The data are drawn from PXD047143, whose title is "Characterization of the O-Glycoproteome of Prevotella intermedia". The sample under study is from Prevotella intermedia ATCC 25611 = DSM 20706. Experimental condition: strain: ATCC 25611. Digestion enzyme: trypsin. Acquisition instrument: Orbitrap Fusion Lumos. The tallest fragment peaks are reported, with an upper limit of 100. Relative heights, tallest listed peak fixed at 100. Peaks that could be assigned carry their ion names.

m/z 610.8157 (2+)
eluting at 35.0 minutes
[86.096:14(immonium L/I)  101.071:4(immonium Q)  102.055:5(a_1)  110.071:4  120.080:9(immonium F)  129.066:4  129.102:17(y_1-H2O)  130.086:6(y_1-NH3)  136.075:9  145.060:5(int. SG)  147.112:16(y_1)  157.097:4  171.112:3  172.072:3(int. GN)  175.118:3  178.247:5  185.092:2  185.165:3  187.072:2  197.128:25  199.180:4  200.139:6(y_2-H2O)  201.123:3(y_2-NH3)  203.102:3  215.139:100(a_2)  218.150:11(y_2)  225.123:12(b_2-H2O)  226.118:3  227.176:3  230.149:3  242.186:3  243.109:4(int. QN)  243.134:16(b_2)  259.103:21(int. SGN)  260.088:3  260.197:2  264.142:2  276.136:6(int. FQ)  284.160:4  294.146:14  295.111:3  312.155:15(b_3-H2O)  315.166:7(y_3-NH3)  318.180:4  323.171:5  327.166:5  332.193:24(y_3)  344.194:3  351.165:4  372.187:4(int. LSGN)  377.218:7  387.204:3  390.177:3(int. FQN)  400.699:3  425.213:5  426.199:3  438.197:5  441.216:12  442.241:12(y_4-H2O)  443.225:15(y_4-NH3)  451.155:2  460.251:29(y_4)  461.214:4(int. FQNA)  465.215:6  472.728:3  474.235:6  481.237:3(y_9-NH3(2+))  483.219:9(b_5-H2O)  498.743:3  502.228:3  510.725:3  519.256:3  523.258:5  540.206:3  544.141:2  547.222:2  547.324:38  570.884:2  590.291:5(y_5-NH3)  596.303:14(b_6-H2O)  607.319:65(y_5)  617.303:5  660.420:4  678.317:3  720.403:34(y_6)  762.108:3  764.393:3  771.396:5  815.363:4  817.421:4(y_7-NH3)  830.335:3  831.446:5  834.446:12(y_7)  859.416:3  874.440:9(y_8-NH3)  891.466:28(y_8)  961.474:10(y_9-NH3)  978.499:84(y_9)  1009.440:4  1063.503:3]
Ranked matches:
1. ELSGNLFQNAK (prob. 99%)
Modifications: none; Formula: C53H85N15O18; Mass error: -2.3 ppm; Share of listed intensity explained: 69%; From protein: Cell surface protein (CUC04_01265, A0A2G9IEI3); Position in protein: 477-487; Species: Prevotella intermedia; Measured neutral mass: 1219.617 Da; Order taken from the database: E1-L2